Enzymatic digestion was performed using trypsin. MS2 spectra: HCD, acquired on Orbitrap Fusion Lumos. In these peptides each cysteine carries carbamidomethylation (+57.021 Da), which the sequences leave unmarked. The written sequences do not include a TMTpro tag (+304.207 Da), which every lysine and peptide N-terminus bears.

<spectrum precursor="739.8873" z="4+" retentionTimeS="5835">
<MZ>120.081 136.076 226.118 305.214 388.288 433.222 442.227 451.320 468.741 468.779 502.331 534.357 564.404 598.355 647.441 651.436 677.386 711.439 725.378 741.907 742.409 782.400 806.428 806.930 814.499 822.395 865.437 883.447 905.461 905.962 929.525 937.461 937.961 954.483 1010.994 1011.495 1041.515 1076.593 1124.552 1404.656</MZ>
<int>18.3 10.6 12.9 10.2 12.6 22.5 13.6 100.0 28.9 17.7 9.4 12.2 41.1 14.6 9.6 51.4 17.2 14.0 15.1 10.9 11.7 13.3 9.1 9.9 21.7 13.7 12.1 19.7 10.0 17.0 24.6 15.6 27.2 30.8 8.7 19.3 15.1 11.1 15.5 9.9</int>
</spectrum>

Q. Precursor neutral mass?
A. 2955.520 Da, from (m/z − 1.00728) × 4.

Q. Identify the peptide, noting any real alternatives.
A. SDWEVKEEM[Oxidation]DFPQLM[Oxidation]K
Estimated probability: 99%

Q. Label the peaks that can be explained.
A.
| m/z | ion |
|---|---|
| 120.08 | F immonium |
| 305.21 | whole tag |
| 451.32 | y1 |
| 468.78 | y5^2 |
| 534.36 | y2-CH4SO |
| 598.36 | y2 |
| 647.44 | y3-CH4SO |
| 677.39 | b6^2 |
| 711.44 | y3 |
| 741.91 | b7^2 |
| 742.41 | b7^2 isotope |
| 806.43 | b8^2 |
| 806.93 | b8^2 isotope |
| 822.40 | b4 |
| 937.46 | b10^2 |
| 937.96 | b10^2 isotope |
| 1010.99 | b11^2 |
| 1011.50 | b11^2 isotope |